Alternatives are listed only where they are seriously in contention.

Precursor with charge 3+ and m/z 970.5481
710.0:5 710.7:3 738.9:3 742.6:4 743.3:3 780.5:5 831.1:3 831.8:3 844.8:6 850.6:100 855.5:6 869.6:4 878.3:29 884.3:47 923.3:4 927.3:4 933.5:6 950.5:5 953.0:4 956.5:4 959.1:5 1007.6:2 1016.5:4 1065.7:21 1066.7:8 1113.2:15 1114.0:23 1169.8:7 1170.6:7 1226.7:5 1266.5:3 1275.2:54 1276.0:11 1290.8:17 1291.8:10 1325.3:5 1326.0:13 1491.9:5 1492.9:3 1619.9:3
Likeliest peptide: IFTPLLH(cam)QIELEKPKPIPYIYGSR (confidence 0.30) / IFTPLLHQIE(cam)LEKPKPIPYIYGSR (confidence 0.05) / other (confidence 0.65)
Observed mass: 2908.622 Da
Annotated peaks (first sequence): y7 (855.5), y9 +PI (1065.7), y11 +PK (1290.8), y12++ +K (710.0), y14++ +LE (831.1), y17++ +QIE (1016.5), y18++ +H(cam) (1113.2), y18+++ (742.6), y19++ +L (1169.8), y21++ +PL (1275.2), b8 (1007.6), b12 (1491.9), b13 +K (1619.9), b15++ +PK (923.3), y8-H2O (950.5), y9 M+1 (1066.7), y11 M+1 (1291.8), b12 M+1 (1492.9)

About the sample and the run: Sample species: Homo sapiens. Experimental condition: genotype: G6PD site-specific acetyl-lysine K89; extract: in-gel trypsin digest of G6PD band. The peptides come from proteins digested with trypsin. The instrument in this experiment was LTQ Orbitrap; ions were fragmented by CID. Fragment tolerance: 0.5 m/z.